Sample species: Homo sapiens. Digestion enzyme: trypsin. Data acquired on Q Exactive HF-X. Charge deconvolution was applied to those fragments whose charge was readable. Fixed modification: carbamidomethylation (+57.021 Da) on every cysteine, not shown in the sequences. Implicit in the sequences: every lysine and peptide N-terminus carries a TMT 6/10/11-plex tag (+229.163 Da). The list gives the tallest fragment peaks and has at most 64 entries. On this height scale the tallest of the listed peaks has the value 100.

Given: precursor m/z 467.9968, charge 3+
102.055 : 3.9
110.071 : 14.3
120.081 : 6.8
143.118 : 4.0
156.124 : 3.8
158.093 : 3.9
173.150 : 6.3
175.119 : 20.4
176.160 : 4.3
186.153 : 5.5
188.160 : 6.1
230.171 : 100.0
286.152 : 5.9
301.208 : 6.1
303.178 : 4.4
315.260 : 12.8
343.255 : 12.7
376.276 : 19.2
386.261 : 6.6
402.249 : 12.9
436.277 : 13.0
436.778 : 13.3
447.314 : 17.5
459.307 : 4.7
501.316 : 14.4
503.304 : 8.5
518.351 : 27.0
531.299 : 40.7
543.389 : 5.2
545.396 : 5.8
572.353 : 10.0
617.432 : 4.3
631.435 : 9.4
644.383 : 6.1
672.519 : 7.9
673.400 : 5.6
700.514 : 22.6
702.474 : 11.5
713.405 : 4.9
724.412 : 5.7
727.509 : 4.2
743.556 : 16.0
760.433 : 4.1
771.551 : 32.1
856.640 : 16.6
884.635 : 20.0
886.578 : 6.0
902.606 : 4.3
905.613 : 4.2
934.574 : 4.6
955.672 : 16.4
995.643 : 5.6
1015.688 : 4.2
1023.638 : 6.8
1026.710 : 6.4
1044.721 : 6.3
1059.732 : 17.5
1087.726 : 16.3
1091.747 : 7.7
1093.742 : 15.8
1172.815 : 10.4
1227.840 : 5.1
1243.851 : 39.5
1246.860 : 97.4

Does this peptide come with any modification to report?
Negative.

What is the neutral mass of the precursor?
Computed: 1400.969 Da. Method: (m/z − 1.00728) × 3.

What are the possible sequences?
{"IKAIAAK": "99%"}

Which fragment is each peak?
230.171 whole tag, 315.260 a1, 343.255 b1, 376.276 y1, 447.314 y2, 518.351 y3, 631.435 y4, 672.519 a2, 700.514 b2, 702.474 y5, 743.556 a3, 771.551 b3, 856.640 a4, 884.635 b4, 955.672 b5, 1026.710 b6, 1059.732 y6

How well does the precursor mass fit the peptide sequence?
The expected m/z is 467.9969, making the error -0.1 ppm.

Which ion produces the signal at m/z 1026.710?
The peak at m/z 1026.710 is b6: the first 6 residues (IKAIAA), charge 1+.

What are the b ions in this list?
b1, b2, b3, b4, b5 and b6.